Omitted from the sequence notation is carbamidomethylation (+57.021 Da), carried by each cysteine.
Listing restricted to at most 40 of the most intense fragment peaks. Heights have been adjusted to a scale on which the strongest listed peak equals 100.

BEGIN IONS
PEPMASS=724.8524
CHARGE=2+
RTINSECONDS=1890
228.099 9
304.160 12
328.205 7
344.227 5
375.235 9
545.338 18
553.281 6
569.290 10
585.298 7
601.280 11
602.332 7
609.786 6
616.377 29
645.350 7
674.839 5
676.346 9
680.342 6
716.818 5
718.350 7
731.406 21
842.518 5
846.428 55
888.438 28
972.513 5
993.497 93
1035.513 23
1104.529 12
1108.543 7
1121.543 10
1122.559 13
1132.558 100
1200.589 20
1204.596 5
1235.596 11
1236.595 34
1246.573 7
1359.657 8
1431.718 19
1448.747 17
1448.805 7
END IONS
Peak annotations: 1132.558 is y10, 888.438 is y8, 1035.513 is y9, 304.160 is y2, 228.099 is b3-H2O, 645.350 is y5
Putative peptide: SGTAPFGGEIIDER (strong, 90%)
Modified residues: none; Elemental formula: C62H97N17O23; Precursor mass error: -2.8 ppm; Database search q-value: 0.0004; Protein: Beta-galactosidase (lacZ, Q8X685); Position in protein: 270-283; Precursor neutral mass: 1447.690 Da

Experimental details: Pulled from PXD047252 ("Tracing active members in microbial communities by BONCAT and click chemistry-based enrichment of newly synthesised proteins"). Species in the dataset: Saccharomyces cerevisiae and Escherichia coli str. K-12 substr. W3110. The study develops a workflow to enrich newly synthesised proteins labelled by BONCAT (azidohomoalanine) using click chemistry and streptavidin affinity capture for metaproteomics. It was tested on a mixture of AHA-labelled E. coli shifted from glucose to lactose and unlabelled yeast. It was then applied to a laboratory biogas reactor community shifted from glucose to ethanol. Experimental condition: extract: newly synthesised protein eluate (amino acid-blocked streptavidin beads). Enzymatic digestion was performed using trypsin. MS instrument: Bruker Daltonics timsTOF series.